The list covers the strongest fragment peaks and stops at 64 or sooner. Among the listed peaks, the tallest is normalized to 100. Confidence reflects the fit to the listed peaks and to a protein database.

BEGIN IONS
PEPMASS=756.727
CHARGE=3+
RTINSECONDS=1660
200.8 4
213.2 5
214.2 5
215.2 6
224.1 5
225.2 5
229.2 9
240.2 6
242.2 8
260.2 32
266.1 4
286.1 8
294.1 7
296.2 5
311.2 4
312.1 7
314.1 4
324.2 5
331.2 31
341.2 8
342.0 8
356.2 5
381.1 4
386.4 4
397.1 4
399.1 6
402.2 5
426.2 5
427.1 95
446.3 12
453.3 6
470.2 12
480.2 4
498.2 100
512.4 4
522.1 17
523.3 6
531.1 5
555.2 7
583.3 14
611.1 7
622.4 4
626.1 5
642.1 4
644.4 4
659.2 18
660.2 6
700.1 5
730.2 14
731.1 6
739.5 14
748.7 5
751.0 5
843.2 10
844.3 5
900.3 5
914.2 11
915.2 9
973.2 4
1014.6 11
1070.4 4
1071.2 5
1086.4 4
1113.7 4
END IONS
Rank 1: KLVEIAEKEDAQAIAHGC[Carbamidomethyl]TGK
P(correct): 99%
Formula: C96H162N28O33S | Theoretical neutral mass: 2267.1580 Da | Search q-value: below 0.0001 | Protein's organism: Bacillus subtilis | Measured neutral mass: 2267.159 Da
Fragment matches:
y6+	659.2
y5+	522.1
y7+	730.2
b5+	583.3
b4+	470.2
y9+	914.2
y8+ or y16++	843.2
b3+	341.2
b2+	242.2
y7+ M+1	731.1
y6+ M+1	660.2
y5+ M+1	523.3
a2+	214.2
b2-NH3+	225.2
b3-NH3+	324.2
b2-H2O+	224.1
y20++	1070.4
y6-NH3+	642.1

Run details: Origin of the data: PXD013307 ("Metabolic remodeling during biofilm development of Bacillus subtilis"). This sample is of Bacillus subtilis subsp. subtilis NCIB 3610 = ATCC 6051 = DSM 10 origin. Experimental condition: strain: NCIB 3610; material: pellicle biofilm cells; time: 28 h. Protein digestion was performed with trypsin. Peptide fragmentation: HCD. Fragment masses are of low resolution, good to about 0.5 m/z.